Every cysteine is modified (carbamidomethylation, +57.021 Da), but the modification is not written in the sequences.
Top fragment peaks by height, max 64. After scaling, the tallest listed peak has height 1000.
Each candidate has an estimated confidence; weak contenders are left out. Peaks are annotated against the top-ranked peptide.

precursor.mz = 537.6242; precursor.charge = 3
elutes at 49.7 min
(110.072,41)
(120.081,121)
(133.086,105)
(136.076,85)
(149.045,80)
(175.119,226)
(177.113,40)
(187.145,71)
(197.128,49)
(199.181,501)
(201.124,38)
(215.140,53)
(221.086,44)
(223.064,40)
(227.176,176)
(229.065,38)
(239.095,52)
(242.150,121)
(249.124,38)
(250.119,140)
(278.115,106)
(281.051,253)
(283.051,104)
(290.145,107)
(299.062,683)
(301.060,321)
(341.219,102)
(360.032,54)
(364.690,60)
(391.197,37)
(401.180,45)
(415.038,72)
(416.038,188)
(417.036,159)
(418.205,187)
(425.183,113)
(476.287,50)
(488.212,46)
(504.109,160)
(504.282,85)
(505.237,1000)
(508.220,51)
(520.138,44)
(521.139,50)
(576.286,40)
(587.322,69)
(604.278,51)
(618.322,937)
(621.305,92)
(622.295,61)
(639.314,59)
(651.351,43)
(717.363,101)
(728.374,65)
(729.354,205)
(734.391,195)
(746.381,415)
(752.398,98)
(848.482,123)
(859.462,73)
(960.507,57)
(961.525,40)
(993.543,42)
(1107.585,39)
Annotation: [(175.119, "y1 +R"), (290.145, "y2 +D"), (418.205, "y3 +Q"), (505.237, "y4 +S"), (618.322, "y5 +L"), (746.381, "y6 +Q"), (859.462, "y7 +L"), (960.507, "y8 +T"), (1107.585, "y9 +F"), (227.176, "b2 +LI"), (341.219, "b3 +N"), (504.282, "b4 +Y"), (651.351, "b5 +F"), (752.398, "b6 +T"), (993.543, "b8 +LQ"), (401.180, "y3-NH3"), (488.212, "y4-NH3"), (728.374, "y6-H2O"), (729.354, "y6-NH3"), (364.690, "y6-H2O 2+"), (734.391, "b6-H2O"), (199.181, "a2"), (476.287, "a4"), (187.145, "internal TL-CO"), (197.128, "internal TL-H2O"), (201.124, "internal LS"), (215.140, "internal TL"), (242.150, "internal LQ"), (249.124, "internal FT"), (250.119, "internal NY-CO"), (278.115, "internal NY"), (391.197, "internal INY"), (425.183, "internal NYF"), (120.081, "Imm-F"), (136.076, "Imm-Y")]
Ranking:
1) LINYFTLQLSQDR [0.99]
Formula: C73H115N19O22 | Intensity explained: 64% | Protein: Nephrocystin-3 (NPHP3, Q7Z494)

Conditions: The analysed material came from Homo sapiens. Proteolysis: trypsin. Fragmented by HCD.